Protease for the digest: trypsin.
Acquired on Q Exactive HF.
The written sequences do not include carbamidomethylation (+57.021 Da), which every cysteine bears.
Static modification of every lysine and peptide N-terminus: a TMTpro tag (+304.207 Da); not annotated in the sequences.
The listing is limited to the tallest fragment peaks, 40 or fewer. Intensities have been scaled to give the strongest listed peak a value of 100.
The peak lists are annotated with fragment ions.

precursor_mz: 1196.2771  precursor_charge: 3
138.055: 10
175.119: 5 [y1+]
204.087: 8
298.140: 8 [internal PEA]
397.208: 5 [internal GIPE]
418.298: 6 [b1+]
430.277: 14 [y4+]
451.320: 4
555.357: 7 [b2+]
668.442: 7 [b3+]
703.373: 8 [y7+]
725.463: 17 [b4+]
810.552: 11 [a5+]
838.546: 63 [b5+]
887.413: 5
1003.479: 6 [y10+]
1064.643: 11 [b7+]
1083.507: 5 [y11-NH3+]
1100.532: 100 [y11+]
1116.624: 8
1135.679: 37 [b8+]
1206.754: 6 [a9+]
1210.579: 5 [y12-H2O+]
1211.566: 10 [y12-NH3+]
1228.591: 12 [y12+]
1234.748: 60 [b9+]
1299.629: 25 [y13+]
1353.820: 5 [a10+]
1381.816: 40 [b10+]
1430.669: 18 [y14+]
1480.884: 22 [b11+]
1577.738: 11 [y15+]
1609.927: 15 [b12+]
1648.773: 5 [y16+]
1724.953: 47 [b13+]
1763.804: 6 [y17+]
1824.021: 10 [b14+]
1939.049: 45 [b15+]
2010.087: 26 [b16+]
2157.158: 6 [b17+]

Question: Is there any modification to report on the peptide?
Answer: Nope.

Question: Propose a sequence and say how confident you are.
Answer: LHLGIPEAVFVEDVDAFMAQPGNESADAALR - 99%

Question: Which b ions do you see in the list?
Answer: b1, b2, b3, b4, b5, b7, b8, b9, b10, b11, b12, b13, b14, b15, b16 and b17.

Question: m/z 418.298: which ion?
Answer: For m/z 418.298, the assignment is b1+: the first residue (L), charge 1+.

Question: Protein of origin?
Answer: Prefoldin subunit 3 (Vbp1, A6KU95), residues 18 to 48.